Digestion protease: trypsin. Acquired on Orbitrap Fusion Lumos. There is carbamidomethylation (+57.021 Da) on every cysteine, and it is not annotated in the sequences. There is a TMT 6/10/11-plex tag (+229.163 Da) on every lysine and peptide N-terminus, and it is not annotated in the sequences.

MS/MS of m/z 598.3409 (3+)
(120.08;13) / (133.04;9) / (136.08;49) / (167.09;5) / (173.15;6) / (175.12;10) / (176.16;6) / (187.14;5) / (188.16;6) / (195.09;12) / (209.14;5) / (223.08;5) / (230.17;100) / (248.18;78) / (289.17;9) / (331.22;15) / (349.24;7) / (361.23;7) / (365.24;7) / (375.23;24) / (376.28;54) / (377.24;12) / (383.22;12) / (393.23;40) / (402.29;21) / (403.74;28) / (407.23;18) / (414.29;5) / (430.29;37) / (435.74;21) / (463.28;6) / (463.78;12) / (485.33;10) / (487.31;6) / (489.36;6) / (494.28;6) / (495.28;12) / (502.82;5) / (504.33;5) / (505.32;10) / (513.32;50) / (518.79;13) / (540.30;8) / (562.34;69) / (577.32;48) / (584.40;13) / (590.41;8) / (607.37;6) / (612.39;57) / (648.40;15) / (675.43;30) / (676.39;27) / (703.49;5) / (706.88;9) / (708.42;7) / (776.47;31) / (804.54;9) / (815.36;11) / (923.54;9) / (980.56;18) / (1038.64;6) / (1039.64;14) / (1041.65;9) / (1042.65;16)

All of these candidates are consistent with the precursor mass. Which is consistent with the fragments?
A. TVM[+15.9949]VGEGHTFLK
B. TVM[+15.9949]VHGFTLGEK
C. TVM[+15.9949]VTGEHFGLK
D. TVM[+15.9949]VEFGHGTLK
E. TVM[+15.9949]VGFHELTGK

TVM[+15.9949]VHGFTLGEK (B). How many b and y ions does each candidate match? 6 for A, 13 for B, 6 for C, 7 for D and 6 for E.

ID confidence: high, 99%
Ions assigned:
120.08	immonium F
230.17	tag ion
331.22	b1
376.28	y1
402.29	a2
407.23	b5 2+
430.29	b2
435.74	b6 2+
487.31	y2-H2O
505.32	y2
513.32	b3-CH4SO
562.34	y3
577.32	b3
612.39	b4-CH4SO
648.40	a4
675.43	y4
676.39	b4
776.47	y5
923.54	y6
980.56	y7